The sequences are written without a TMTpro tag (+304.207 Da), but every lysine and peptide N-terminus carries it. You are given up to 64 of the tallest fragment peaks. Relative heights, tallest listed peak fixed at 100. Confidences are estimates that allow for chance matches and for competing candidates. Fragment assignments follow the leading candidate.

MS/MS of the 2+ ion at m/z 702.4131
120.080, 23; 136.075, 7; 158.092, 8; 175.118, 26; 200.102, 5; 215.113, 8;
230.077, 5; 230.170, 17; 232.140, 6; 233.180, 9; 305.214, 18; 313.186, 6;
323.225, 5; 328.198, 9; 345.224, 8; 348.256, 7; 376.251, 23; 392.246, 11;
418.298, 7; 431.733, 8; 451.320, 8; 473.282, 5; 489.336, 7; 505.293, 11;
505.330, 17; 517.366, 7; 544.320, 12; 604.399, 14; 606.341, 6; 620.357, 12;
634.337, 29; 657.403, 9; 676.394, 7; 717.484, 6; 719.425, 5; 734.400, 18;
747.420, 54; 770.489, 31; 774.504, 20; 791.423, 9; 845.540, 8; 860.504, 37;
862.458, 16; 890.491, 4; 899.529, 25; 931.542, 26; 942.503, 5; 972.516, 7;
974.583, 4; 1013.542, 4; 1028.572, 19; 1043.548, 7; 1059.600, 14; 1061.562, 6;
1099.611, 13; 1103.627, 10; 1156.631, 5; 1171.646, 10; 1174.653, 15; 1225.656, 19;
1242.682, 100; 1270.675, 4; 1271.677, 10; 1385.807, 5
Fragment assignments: 747.420: b4; 860.504: b5; 770.489: y7; 634.337: b3; 175.118: y1; 931.542: b6; 899.529: y8; 376.251: b1; 1028.572: y9; 305.214: whole tag; 1059.600: b7; 544.320: y5; 505.293: b2; 657.403: y6; 328.198: y3-NH3; 215.113: y2-NH3; 345.224: y3; 158.092: y1-NH3; 348.256: a1; 232.140: y2; 606.341: a3; 313.186: internal-LAQ; 473.282: y4; 200.102: internal-AQ; 719.425: a4
Candidate peptides:
1. AEELLAQLGR (0.99)
Mods: only the fixed ones; Formula: C55[13C]7H107N15[15N]2O19; Calculated monoisotopic mass: 1402.8105 Da; Precursor mass error: +0.8 ppm; Backbone bonds with an ion: 9 of 9; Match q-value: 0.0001; Neutral mass: 1402.812 Da

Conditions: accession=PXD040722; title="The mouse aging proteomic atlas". Derived from Mus musculus. Experimental condition: strain: C57BL/6J; genotype: wild type; mixed in run: ages 6, 15, 24 and 30 months. enzyme=trypsin. Recorded on Orbitrap Fusion Lumos.